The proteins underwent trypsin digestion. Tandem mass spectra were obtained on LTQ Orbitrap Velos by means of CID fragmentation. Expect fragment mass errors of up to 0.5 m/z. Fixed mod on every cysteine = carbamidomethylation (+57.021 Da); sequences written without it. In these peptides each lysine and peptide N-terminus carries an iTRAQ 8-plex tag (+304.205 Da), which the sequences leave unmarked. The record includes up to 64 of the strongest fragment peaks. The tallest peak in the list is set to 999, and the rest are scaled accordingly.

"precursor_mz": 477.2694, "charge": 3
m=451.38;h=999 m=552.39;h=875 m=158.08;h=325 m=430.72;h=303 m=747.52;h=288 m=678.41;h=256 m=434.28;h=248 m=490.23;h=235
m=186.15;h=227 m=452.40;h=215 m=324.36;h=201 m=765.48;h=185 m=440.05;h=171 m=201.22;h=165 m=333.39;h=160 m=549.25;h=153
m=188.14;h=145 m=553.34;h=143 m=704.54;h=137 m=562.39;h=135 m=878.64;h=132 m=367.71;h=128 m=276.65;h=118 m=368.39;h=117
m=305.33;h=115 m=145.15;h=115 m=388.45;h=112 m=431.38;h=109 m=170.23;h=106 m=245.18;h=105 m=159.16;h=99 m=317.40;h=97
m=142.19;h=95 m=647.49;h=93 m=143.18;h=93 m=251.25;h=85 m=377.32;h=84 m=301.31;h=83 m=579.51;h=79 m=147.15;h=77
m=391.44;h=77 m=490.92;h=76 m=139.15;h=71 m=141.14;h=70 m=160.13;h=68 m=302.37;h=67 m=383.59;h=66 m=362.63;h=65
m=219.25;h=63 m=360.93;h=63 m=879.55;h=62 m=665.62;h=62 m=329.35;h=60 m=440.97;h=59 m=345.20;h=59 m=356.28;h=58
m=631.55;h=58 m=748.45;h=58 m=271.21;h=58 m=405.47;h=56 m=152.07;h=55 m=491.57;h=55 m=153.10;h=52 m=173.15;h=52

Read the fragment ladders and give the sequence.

The 3+ precursor ion, m/z 477.2694, has neutral mass 1428.786 Da.

y ions: C-terminus first, starting mass water plus a proton (19.018):
y1 451.38: +432.36 = K(+304.21)
y2 552.39: +101.01 = T
y3 665.62: +113.23 = L/I
Step from the last y ion to MH+: 764.17 = a gap, left open

b-ion ladder, read starting at the N-terminus, from a single proton (1.007):
b1 434.28: +433.27 = E with the terminal +304.21
b2 549.25: +114.97 = D
b3 678.41: +129.16 = E
b4 765.48: +87.07 = S
MH+ - H2O - last b ion: 646.30 = a gap, left open

Assigned peptide EDESLTK, theoretical mass 1428.792 Da. Telling L from I takes more than these masses.

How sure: confident
Assignments: 451.38 (y1), 552.39 (y2), 430.72 (b5-H2O²⁺), 678.41 (b3), 434.28 (b1), 452.40 (y1+i), 765.48 (b4), 440.05 (b5²⁺), 333.39 (y3²⁺), 549.25 (b2), 553.34 (y2+i), 647.49 (y3-H2O), 665.62 (y3)